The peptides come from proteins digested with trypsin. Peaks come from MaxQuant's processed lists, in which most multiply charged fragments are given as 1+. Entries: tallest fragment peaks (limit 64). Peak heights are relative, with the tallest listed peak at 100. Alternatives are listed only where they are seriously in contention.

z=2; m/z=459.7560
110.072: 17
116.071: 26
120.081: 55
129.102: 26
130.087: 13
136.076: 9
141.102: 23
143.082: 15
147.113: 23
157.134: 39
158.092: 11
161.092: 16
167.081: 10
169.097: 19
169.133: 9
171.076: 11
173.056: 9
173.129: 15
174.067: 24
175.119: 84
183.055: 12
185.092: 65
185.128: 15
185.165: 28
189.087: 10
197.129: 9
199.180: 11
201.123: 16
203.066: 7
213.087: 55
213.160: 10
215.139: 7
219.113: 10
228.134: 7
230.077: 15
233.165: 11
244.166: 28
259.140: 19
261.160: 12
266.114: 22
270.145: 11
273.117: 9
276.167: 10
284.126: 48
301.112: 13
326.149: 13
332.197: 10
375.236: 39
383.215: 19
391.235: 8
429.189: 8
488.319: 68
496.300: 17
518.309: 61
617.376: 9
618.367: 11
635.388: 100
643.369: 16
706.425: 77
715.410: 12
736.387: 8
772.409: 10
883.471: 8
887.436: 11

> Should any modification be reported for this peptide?
No, there is none to report.

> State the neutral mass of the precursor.
917.497 Da, found by subtracting 1.00728 from the m/z and multiplying the difference by 2.

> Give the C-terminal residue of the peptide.
R, that is, arginine.

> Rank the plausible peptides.
DPAFLVTR
Chance of being right: 99%

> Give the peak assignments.
- y1, 175.119
- y2, 276.167
- y3, 375.236
- y4, 488.319
- y5, 635.388
- y6, 706.425
- b2, 213.087
- b3, 284.126
- y1-NH3, 158.092
- y2-NH3, 259.140
- y5-H2O, 617.376
- y5-NH3, 618.367
- b3-H2O, 266.114
- a2, 185.092
- internal PA-CO, 141.102
- internal PA, 169.097
- internal VT-CO, 173.129
- internal LV-CO, 185.165
- internal VT, 201.123
- internal LV, 213.160
- internal AF, 219.113
- internal FL-CO, 233.165
- internal FL, 261.160
- internal AFL, 332.197
- F immonium, 120.081

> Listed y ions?
y1, y2, y3, y4, y5 and y6.

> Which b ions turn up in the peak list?
b2 and b3.

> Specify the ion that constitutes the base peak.
The signal at m/z 635.388 is annotated y5: the last 5 residues (FLVTR), charge 1+.